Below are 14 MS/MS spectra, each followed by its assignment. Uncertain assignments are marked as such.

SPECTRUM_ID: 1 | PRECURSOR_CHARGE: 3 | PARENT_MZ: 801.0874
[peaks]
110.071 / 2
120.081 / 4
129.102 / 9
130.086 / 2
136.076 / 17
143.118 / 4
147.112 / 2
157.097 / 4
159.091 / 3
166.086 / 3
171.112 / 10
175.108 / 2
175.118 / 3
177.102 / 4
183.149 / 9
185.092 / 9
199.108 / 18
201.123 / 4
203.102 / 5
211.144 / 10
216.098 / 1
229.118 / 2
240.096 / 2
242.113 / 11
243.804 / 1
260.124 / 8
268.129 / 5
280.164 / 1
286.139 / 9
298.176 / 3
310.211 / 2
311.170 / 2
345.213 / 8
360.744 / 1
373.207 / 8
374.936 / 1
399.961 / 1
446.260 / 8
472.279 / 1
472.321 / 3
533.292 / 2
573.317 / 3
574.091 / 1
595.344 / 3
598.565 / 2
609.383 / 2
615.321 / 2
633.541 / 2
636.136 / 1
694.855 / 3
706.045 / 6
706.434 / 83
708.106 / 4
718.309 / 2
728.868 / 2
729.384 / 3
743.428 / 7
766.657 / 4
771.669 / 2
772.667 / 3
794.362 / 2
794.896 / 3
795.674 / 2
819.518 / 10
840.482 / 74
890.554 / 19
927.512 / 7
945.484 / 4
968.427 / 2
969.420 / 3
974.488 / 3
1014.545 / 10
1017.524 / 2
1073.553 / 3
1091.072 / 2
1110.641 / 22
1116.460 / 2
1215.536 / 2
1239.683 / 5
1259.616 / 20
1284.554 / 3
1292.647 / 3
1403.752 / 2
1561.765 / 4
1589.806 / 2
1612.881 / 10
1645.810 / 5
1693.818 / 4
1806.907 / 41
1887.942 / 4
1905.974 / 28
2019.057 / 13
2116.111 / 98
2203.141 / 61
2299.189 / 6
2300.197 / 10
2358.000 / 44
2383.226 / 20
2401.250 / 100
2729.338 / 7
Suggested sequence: TPSPLVLEGTIEQSSPPLSPTTK with a sodium ion in place of a proton (+21.982 Da); the site is not settled
Match confidence: highly likely
Protein: Lymphocyte-specific protein 1 (LSP1, P33241)
Peak assignments: {"y1-H2O": 129.102, "y1-NH3": 130.086, "y1": 147.112, "internal PS-CO": 157.097, "a2": 171.112, "y3++": 175.108, "internal PL-CO": 183.149, "internal PS": 185.092, "b2": 199.108, "internal LS": 201.123, "internal TT": 203.102, "internal PL": 211.144, "internal QS": 216.098, "b3-H2O": 268.129, "internal SPL-H2O": 280.164, "b3": 286.139, "internal SPL": 298.176, "internal PLV": 310.211, "y4": 446.260, "y5": 533.292, "b6": 595.344, "y20+++": 706.045, "y7": 743.428, "y8": 840.482, "y9": 927.512, "y10": 1014.545, "b10": 1017.524, "b15": 1561.765, "y16": 1693.818, "y17": 1806.907, "y18": 1905.974, "y19": 2019.057, "y20": 2116.111, "y21": 2203.141, "y22": 2300.197, "parent": 2401.250}

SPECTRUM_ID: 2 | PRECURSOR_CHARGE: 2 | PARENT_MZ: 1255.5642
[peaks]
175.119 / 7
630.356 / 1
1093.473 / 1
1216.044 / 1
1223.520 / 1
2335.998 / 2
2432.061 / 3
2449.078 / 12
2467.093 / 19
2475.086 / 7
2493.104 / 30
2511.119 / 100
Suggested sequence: IAQLEEELEEEQGNTELINDR with a calcium ion in place of two protons (+37.947 Da); the site is not settled
Match confidence: about even
Peak assignments: {"y1": 175.119, "y5": 630.356, "b9": 1093.473, "b20": 2335.998}

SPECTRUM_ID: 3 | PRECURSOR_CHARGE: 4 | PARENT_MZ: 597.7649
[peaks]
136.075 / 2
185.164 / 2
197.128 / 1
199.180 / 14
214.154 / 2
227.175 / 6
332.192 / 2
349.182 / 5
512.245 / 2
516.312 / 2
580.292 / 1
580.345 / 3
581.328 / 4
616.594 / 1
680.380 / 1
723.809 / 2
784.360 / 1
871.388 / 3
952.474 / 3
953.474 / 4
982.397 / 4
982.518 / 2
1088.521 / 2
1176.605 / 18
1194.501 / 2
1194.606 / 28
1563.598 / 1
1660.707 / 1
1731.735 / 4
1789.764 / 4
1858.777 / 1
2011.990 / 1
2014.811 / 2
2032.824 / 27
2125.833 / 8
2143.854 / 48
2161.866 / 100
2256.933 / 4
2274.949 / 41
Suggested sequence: no peptide assigned

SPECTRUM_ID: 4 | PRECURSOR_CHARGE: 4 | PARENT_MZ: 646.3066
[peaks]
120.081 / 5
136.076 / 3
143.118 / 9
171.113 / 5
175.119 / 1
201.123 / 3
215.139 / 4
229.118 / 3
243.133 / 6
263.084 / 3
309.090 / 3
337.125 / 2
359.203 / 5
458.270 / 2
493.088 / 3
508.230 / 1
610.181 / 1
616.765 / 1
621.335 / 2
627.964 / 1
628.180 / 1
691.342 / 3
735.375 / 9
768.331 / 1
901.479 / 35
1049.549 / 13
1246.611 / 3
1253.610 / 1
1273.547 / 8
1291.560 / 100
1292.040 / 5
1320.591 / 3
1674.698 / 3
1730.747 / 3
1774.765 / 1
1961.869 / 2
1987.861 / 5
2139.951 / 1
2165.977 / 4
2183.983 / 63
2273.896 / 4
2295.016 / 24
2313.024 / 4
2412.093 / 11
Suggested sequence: GLVEPVDVVDNADGTQTVNYVPSR and a calcium ion in place of two protons (+37.947 Da), position not fixed by the fragments
Match confidence: about even
Peak assignments: {"Imm-Y": 136.076, "a2": 143.118, "b2": 171.113, "y1": 175.119, "internal TV": 201.123, "internal VE": 229.118, "y3": 359.203, "y4": 458.270, "y5": 621.335, "y6": 735.375, "y15": 1674.698, "b17-H2O": 1730.747, "b19": 1961.869, "y18": 1987.861, "y20-H2O": 2165.977, "y20": 2183.983, "y21-H2O": 2295.016, "y21": 2313.024, "y22": 2412.093}

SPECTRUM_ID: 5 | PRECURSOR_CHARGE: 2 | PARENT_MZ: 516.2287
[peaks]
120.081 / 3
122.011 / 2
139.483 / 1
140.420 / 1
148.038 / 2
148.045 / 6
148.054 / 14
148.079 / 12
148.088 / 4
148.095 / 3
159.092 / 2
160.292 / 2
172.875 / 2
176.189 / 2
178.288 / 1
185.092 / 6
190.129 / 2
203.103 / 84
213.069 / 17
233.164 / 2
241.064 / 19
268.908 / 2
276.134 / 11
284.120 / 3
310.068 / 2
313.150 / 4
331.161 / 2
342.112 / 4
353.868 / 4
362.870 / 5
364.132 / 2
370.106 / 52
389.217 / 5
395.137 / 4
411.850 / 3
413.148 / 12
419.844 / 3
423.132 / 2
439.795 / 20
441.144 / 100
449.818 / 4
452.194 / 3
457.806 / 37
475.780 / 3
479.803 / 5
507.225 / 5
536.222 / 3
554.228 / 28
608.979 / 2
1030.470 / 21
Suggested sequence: M[Oxidation]LSGGFGYSP
Match confidence: about even
Peak assignments: {"Imm-F": 120.081, "y2-H2O": 185.092, "y2": 203.103, "parent-H2O++": 507.225}

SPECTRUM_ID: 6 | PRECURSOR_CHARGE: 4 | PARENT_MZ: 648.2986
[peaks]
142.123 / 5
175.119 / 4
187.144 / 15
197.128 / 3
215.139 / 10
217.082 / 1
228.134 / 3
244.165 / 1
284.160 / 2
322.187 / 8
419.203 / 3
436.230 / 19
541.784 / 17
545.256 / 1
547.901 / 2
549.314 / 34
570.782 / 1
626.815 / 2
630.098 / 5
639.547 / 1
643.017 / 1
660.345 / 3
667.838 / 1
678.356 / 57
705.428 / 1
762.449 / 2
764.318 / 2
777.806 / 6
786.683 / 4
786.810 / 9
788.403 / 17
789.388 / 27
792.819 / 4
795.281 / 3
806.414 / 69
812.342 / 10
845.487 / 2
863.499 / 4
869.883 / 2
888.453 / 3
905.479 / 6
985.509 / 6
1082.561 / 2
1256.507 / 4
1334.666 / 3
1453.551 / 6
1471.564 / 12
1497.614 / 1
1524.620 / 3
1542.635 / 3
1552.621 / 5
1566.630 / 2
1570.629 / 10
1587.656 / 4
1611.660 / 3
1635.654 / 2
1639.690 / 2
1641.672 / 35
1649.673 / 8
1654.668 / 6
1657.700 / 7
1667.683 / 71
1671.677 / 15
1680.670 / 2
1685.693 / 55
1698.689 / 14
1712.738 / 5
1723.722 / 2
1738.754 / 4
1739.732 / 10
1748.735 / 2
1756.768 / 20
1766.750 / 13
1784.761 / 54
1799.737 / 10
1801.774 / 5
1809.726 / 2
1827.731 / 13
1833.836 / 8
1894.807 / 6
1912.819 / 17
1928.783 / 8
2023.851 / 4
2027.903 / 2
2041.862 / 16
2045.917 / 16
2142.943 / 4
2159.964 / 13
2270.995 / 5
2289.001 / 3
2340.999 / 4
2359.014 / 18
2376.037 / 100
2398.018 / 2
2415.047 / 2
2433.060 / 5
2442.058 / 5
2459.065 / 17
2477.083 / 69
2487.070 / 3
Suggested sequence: ITSENPDEGFKPSSGTVQELNFR + a calcium ion in place of two protons (+37.947 Da) (site open)
Match confidence: highly likely
Peak assignments: {"y1": 175.119, "a2": 187.144, "b2-H2O": 197.128, "b2": 215.139, "internal SE": 217.082, "internal VQ": 228.134, "b3-H2O": 284.160, "y2": 322.187, "y3-NH3": 419.203, "y3": 436.230, "b5": 545.256, "y4": 549.314, "y5-H2O": 660.345, "y12++": 667.838, "y5": 678.356, "b14++": 764.318, "y6-H2O": 788.403, "y6-NH3": 789.388, "b15++": 792.819, "b7": 795.281, "y6": 806.414, "y7-NH3": 888.453, "y7": 905.479, "b11": 1256.507, "y12": 1334.666, "b15-H2O": 1566.630, "a16": 1657.700, "b16-H2O": 1667.683, "b16": 1685.693, "a17": 1756.768, "b17-H2O": 1766.750, "b17": 1784.761, "b18-H2O": 1894.807, "b18": 1912.819, "b19-H2O": 2023.851, "y18-H2O": 2027.903, "b19": 2041.862, "y18": 2045.917, "y19-NH3": 2142.943, "y19": 2159.964, "y20-H2O": 2270.995, "y20": 2289.001, "y21-NH3": 2359.014, "y21": 2376.037, "y22-H2O": 2459.065, "y22": 2477.083}

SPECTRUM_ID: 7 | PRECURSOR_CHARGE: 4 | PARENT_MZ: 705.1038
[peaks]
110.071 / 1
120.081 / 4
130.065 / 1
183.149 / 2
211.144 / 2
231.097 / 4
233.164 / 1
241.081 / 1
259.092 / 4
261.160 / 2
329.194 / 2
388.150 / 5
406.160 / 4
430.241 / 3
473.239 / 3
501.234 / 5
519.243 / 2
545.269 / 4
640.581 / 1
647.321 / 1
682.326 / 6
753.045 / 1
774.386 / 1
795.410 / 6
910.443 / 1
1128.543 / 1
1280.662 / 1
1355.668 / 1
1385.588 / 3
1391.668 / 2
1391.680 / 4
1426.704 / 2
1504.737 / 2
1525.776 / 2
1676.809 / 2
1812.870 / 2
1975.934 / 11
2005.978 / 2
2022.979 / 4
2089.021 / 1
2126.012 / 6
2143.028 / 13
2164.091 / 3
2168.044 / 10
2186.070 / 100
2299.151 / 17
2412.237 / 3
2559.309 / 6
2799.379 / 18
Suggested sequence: unidentified

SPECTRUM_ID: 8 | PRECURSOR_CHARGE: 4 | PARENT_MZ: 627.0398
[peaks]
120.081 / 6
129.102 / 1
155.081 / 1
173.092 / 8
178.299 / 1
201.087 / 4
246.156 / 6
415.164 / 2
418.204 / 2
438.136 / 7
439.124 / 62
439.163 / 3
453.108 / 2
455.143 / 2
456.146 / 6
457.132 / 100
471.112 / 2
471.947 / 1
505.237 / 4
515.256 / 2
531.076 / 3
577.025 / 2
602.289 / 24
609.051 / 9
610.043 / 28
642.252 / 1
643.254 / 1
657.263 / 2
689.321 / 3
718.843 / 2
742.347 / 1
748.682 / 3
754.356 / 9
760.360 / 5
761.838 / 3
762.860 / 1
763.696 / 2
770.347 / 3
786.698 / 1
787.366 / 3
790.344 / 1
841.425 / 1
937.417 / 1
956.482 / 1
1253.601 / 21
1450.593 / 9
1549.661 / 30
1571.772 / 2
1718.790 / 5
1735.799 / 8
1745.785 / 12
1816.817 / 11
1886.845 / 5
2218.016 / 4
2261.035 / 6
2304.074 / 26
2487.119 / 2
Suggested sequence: FNEEHIPDSPFVVPVASPSGDAR, carrying a calcium ion in place of two protons (+37.947 Da) at an undetermined site
Match confidence: highly likely
Protein: Filamin-A (FLNA, P21333)
Peak assignments: {"Imm-F": 120.081, "y2": 246.156, "y4": 418.204, "y5": 505.237, "y6": 602.289, "b5": 657.263, "y7": 689.321, "y8-H2O": 742.347, "y21+++": 748.682, "y8": 760.360, "b6": 770.347, "y22+++": 786.698, "y9-H2O": 841.425, "y10": 956.482, "b12": 1450.593, "b13": 1549.661, "y17": 1735.799, "b15": 1745.785, "b16": 1816.817, "b17-NH3": 1886.845}

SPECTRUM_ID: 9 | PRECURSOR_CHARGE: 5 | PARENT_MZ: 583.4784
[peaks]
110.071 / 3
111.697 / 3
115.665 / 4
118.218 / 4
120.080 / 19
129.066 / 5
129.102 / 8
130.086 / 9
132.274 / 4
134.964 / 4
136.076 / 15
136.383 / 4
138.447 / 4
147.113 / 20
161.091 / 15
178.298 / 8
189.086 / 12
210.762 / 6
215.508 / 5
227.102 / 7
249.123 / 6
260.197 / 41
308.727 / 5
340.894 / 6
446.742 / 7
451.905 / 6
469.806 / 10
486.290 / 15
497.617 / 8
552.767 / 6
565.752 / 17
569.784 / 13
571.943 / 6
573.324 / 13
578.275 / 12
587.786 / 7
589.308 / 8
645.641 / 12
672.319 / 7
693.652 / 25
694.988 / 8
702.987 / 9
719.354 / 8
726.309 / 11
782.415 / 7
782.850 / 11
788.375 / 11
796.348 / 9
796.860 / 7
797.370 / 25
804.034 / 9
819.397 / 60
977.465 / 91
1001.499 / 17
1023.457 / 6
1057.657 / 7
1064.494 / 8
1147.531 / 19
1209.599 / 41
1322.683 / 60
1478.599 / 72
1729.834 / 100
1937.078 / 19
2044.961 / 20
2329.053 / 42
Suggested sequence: EEHSDNVVMPPDQIIESKREPVAIK plus an iron(III) ion in place of three protons (+52.911 Da), site not determined
Match confidence: about even
Peak assignments: {"Imm-H": 110.071, "y1-H2O": 129.102, "y1-NH3": 130.086, "y1": 147.113, "y2": 260.197, "y13++": 782.415, "b14++": 796.348, "y10": 1209.599, "y11": 1322.683, "b13": 1478.599}

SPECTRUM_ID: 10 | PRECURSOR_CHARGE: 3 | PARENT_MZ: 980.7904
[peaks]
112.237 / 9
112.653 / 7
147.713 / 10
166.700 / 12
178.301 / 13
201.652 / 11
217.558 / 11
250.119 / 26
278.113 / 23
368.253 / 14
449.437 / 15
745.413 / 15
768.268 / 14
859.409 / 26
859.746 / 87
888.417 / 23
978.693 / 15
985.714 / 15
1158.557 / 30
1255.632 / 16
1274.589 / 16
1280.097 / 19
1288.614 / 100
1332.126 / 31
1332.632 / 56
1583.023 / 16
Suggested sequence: NYSPYYNTIDDLKDQIVDLTVGNNK and a calcium ion in place of two protons (+37.947 Da), position not fixed by the fragments
Match confidence: about even
Peak assignments: {"a2": 250.119, "b2": 278.113, "y7": 745.413, "y22+++": 859.409, "y23+++": 888.417, "y20++": 1158.557, "b22-H2O++": 1274.589, "y22-NH3++": 1280.097, "y22++": 1288.614, "y23++": 1332.126, "y23++ 13C": 1332.632}

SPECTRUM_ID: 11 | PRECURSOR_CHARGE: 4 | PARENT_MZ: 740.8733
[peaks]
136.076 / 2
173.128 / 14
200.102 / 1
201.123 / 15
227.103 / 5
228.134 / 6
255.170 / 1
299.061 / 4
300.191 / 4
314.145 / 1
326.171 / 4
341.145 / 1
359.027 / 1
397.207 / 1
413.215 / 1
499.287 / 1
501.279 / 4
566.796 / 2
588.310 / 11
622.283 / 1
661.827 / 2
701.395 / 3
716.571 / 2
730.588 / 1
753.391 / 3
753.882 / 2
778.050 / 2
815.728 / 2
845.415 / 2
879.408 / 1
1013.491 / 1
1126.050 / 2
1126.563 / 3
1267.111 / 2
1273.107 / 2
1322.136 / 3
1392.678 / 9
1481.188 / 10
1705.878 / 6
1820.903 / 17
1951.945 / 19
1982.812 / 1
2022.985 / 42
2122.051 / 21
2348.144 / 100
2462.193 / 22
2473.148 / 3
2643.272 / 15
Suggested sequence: SLVQANPEVAMDSIIHMTQH[Carbamidomethyl]ISPTQR
Match confidence: less likely
Could also be: SLVQANPEVAMDSIIH[Carbamidomethyl]MTQHISPTQR (less likely); SLVQANPEVAMDSIIHM[Carbamidomethyl]TQHISPTQR (less likely)
Peak assignments under the best match: {"a2": 173.128, "internal QA": 200.102, "b2": 201.123, "internal PE": 227.103, "internal VQ": 228.134, "b3": 300.191, "internal QAN": 314.145, "internal PEV": 326.171, "internal NPE": 341.145, "internal PEVA": 397.207, "internal VQAN": 413.215, "b5": 499.287, "y4": 501.279, "y5": 588.310, "y6": 701.395, "y12++": 753.391, "y19++": 1126.050, "y22++": 1267.111, "y23-H2O++": 1322.136, "y11": 1392.678, "y15": 1820.903, "y16": 1951.945, "y17": 2022.985, "y18": 2122.051, "y20": 2348.144, "y21": 2462.193, "y23-H2O": 2643.272}

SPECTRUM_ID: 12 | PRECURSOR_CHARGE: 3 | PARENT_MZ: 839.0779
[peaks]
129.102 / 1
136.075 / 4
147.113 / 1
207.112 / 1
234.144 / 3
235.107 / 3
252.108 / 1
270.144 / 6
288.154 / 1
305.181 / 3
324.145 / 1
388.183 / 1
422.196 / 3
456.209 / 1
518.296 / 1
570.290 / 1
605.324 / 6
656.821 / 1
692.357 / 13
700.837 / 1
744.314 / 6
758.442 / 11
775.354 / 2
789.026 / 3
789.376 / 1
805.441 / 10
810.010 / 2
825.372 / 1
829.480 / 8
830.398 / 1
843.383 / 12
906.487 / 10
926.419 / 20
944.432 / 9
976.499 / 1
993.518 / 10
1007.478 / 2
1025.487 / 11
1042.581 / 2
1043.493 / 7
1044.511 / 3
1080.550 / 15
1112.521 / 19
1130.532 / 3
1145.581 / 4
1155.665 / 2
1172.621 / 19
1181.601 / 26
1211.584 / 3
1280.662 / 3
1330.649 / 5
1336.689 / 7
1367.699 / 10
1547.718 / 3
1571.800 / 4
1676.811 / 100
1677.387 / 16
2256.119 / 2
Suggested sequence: unidentified

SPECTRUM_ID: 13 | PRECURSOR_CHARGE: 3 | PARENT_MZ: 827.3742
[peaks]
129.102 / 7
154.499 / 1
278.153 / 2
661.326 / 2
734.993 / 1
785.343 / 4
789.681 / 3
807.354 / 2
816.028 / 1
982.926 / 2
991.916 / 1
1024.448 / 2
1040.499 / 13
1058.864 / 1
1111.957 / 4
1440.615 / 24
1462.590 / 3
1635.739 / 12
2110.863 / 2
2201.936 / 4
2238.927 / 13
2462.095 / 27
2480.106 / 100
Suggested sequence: LKEQSIFGDHRDEEEETHMK, carrying a sodium ion in place of a proton (+21.982 Da) at an undetermined site
Match confidence: about even
Peak assignments: {"y1-H2O": 129.102, "y2": 278.153, "y19+++": 789.681, "b16++": 982.926, "b17-H2O++": 1024.448, "b9": 1040.499, "y11": 1440.615, "y18": 2238.927, "parent": 2480.106}

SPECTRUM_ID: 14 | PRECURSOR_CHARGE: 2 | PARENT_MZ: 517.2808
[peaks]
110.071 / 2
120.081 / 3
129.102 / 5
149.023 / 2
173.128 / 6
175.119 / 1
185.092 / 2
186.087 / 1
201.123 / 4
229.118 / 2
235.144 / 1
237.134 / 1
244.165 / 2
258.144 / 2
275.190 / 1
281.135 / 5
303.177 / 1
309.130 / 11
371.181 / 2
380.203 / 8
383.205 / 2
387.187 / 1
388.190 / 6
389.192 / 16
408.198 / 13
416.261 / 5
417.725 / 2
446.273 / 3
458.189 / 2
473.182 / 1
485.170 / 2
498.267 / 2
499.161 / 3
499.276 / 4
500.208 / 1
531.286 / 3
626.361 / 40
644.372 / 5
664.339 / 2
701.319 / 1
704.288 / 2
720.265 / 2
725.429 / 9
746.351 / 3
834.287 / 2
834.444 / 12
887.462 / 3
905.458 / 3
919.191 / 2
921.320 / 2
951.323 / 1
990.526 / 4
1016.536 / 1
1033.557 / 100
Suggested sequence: GGGHVPERPK
Match confidence: more likely than not
Peak assignments: {"Imm-H": 110.071, "y1-H2O": 129.102, "y2": 244.165, "a4": 281.135, "b4": 309.130, "a5": 380.203, "internal PER": 383.205, "b8-NH3++": 387.187, "b5": 408.198, "y5": 626.361, "y6": 725.429, "parent": 1033.557}

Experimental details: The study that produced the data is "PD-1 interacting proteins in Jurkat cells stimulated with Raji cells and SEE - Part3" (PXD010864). The material is from Homo sapiens. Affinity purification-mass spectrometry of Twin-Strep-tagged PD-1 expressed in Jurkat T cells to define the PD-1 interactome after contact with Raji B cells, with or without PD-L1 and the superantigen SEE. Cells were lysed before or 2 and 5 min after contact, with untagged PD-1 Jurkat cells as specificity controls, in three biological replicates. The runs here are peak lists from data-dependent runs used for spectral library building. Enzyme: trypsin. What were the spectra measured on? Orbitrap Fusion Lumos. Note that fragments of known charge are reported as if singly charged.